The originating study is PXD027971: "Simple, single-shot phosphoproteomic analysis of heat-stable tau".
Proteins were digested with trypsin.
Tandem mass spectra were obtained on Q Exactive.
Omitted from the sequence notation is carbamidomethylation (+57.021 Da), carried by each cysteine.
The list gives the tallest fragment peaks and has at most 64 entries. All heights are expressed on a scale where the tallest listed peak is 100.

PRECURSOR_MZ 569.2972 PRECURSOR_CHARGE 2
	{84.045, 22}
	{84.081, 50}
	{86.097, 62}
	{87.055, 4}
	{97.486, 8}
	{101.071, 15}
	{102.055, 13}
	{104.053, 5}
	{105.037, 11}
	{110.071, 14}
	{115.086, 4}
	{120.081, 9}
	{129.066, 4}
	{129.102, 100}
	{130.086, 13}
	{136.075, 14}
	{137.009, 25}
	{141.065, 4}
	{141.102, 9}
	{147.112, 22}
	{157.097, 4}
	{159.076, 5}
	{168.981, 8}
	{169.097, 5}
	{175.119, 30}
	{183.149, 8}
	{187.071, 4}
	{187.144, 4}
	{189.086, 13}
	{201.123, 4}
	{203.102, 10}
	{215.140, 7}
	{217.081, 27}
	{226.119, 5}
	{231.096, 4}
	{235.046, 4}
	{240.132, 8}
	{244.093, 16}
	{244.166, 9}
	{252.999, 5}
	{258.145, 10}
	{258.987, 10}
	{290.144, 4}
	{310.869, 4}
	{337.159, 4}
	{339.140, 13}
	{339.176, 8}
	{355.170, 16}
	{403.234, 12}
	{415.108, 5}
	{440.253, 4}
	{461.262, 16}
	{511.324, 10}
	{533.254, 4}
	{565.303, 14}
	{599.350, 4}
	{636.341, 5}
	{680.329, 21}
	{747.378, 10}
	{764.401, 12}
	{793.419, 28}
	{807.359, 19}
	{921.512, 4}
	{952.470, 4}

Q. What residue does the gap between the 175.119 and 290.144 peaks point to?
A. The gap is 115.025, which matches aspartate (D), residue mass 115.027.

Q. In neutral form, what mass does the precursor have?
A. 1136.580 Da. Working: subtract the proton mass 1.00728 from the m/z, then multiply by 2.

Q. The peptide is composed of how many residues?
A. 9 amino acid residues.

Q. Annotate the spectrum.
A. 175.119 y1 | 290.144 y2 | 565.303 y4 | 680.329 y5 | 793.419 y6 | 921.512 y7 | 461.262 y7++ | 217.081 b2 | 440.253 b4-H2O | 189.086 a2 | 84.045 imm(E-H2O) | 84.081 imm(K-NH3) | 86.097 imm(L/I) | 102.055 imm(E) | 120.081 imm(F)

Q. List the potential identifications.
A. SEKLDFKDR - very high, 99%

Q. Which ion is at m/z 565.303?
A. That's y4 at m/z 565.303, in other words the last 4 residues (FKDR), charge 1+.

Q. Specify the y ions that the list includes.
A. y1, y2, y4, y5, y6 and y7.